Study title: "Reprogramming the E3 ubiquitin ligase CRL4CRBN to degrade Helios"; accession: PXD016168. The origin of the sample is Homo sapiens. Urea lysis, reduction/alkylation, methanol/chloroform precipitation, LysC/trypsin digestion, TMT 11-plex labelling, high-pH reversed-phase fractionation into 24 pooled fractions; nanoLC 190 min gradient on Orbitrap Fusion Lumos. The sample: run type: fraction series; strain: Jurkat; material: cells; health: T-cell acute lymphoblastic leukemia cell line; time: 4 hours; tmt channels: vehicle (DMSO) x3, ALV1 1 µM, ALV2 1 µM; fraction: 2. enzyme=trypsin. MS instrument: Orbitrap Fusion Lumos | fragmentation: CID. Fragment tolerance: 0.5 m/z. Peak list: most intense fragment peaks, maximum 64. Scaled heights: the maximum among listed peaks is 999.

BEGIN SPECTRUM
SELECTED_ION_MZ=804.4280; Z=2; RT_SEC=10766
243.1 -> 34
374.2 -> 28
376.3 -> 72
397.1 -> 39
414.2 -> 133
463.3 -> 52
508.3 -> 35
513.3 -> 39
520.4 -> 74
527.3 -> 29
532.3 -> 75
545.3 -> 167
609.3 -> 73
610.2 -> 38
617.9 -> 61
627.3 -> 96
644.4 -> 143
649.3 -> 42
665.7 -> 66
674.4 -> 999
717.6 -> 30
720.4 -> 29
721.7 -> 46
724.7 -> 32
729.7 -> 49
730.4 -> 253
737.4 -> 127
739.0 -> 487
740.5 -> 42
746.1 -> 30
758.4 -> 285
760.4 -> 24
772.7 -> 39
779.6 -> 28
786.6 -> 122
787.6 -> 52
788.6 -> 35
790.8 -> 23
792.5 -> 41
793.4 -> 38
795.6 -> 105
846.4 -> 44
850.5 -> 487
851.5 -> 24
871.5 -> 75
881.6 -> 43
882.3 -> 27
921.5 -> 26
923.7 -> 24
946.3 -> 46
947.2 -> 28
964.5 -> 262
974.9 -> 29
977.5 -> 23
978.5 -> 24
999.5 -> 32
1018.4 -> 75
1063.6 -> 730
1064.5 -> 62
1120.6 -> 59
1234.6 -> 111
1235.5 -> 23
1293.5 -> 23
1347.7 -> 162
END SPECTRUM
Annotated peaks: 374.2 = y3 | 545.3 = y5 | 644.4 = y6 | 758.4 = y7 | 871.5 = y8 | 999.5 = y9 | 508.3 = b2 | 609.3 = b3 | 737.4 = b4 | 850.5 = b5 | 964.5 = b6 | 1063.6 = b7 | 1120.6 = b8 | 1234.6 = b9 | 1347.7 = b10 | 243.1 = y2-18 | 527.3 = y5-18 | 627.3 = y6-17 | 720.4 = b4-17 | 795.6 = precursor-18^2 | 610.2 = b3 isotope | 851.5 = b5 isotope | 1064.5 = b7 isotope | 1235.5 = b9 isotope
Best hit: (+229.16)-DYTQINVGNLEL (prob. 0.99)
PTMs: a TMT 6/10/11-plex tag on the N-terminus; Calculated mass: 1606.8405 Da; Backbone bonds with an ion: 9 of 11; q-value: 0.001; Precursor neutral mass: 1606.841 Da; Order not fixed by the main ion series: D1-Y2, E11-L12